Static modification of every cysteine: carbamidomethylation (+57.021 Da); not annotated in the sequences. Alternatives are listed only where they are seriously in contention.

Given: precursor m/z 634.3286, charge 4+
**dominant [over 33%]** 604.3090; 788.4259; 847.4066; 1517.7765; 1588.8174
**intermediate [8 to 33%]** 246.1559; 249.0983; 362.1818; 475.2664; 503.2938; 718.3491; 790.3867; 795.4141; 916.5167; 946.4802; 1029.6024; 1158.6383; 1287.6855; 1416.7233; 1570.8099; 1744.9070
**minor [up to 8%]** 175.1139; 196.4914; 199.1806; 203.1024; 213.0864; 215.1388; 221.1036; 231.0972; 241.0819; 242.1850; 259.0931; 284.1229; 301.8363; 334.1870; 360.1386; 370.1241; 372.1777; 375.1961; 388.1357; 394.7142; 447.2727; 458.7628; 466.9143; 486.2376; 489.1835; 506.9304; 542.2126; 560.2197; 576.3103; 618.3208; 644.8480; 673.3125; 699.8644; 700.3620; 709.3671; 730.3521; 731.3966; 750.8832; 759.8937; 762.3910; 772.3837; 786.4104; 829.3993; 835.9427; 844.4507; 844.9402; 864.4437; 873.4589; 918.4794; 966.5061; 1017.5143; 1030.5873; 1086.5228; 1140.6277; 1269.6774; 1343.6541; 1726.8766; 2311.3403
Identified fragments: internal TE-CO (203.1024), internal TE-H2O (213.0864), a2+ (221.1036), internal TE (231.0972), internal EE-H2O (241.0819), internal LK (242.1850), y2+ (246.1559), b2+ (249.0983), internal EE (259.0931), a3+ (334.1870), internal TEE (360.1386), b3+ (362.1818), internal EEE-H2O (370.1241), internal EEL (372.1777), y3+ (375.1961), internal EEE (388.1357), y7++ (394.7142), a4+ (447.2727), y8++ (458.7628), b4+ (475.2664), internal LEWG (486.2376), internal TEEE (489.1835), y4+ (503.2938), a5+ (576.3103), b5+ (604.3090), y5+ (618.3208), y12-H2O++ (699.8644), y12-NH3++ (700.3620), y6+ (731.3966), y13-NH3++ (750.8832), a6+ (762.3910), b6-H2O+ (772.3837), y7+ (788.4259), b6+ (790.3867), b7-H2O+ (829.3993), y15++ (844.4507), b7+ (847.4066), y16-NH3++ (864.4437), y8+ (916.5167), a8+ (918.4794), b8+ (946.4802), b9+ (1017.5143), y9+ (1029.6024), y10-H2O+ (1140.6277), y10+ (1158.6383), y11-H2O+ (1269.6774), y11+ (1287.6855), y12+ (1416.7233), y13+ (1517.7765), y14-H2O+ (1570.8099), y14+ (1588.8174), y16-H2O+ (1726.8766), y16+ (1744.9070)
Putative IDs:
#1 [-17.0265]-QHILEWGVATEEELKGLDKEAR | 0.99
Modifications: cyclisation to pyroglutamate on the N-terminus
Chemical formula: C112H176N30O37
Monoisotopic mass: 2533.2813 Da
Share of listed intensity explained: 90%
Bond coverage: 19 of 21
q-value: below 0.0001
Species: Sordaria macrospora
Precursor neutral mass: 2533.285 Da

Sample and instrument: The biological source of the sample is Sordaria macrospora. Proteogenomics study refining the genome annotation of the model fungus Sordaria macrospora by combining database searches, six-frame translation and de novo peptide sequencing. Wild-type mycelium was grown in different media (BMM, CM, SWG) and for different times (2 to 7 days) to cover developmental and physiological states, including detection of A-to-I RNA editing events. The sample: strain: R19027 (wild type); genotype: wild type; genome: PRJNA391581; material: mycelium; time: 7 days; medium: BMM liquid medium; method: trypsin digestion, pH 8. Proteins were proteolysed with trypsin.